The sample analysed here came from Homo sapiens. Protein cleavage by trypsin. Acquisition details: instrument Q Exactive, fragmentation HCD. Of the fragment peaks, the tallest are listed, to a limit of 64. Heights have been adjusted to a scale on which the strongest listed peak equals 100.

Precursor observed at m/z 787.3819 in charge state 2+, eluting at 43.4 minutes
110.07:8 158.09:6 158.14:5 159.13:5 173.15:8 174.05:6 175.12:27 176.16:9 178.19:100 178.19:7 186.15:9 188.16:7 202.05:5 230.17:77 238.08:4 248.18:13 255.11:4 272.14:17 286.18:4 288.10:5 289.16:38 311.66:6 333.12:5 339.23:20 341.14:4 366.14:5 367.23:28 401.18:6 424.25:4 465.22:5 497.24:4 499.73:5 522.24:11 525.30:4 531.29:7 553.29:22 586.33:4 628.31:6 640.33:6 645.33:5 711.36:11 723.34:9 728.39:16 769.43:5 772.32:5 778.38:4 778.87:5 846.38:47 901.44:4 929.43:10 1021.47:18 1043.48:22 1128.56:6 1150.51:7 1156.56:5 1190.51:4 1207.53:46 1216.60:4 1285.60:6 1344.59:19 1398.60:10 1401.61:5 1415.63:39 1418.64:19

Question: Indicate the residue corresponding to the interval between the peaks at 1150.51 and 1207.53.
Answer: Spacing 57.02 -> glycine (G), residue mass 57.02.

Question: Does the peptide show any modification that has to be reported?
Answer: Yes, this peptide carries a TMT 6/10/11-plex tag on the N-terminus and dioxidation on W6.

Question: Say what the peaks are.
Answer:
* 175.12 = y1
* 289.16 = y2
* 531.29 = y4
* 645.33 = y5
* 1021.47 = y8
* 1150.51 = y9
* 1207.53 = y10
* 367.23 = b1
* 424.25 = b2
* 553.29 = b3
* 640.33 = b4
* 711.36 = b5
* 929.43 = b6
* 465.22 = b6 2+
* 1043.48 = b7
* 522.24 = b7 2+
* 1156.56 = b8
* 1285.60 = b9
* 158.09 = y1-NH3
* 272.14 = y2-NH3
* 401.18 = y3-NH3
* 628.31 = y5-NH3
* 846.38 = y6-NH3
* 1190.51 = y10-NH3
* 339.23 = a1
* 525.30 = a3
* 901.44 = a6
* 1128.56 = a8
* 778.38 = parent-H2O 2+
* 778.87 = parent-NH3 2+
* 333.12 = internal W(+31.99)N
* 110.07 = immonium H
* 230.17 = whole tag

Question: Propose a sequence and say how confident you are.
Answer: (+229.16)-HGESAW(+31.99)NLENR, probable, 90%

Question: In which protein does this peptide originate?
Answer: Phosphoglycerate mutase 1 (PGAM1, P18669), residues 11 to 21.

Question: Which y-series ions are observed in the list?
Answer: y1, y2, y4, y5, y8, y9 and y10.

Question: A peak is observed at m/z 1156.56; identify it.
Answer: The identity of the m/z 1156.56 peak is b8: the first 8 residues (HGESAWNL), charge 1+.

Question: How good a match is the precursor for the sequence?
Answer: The calculated m/z comes out at 787.3815, for an error of +0.6 ppm.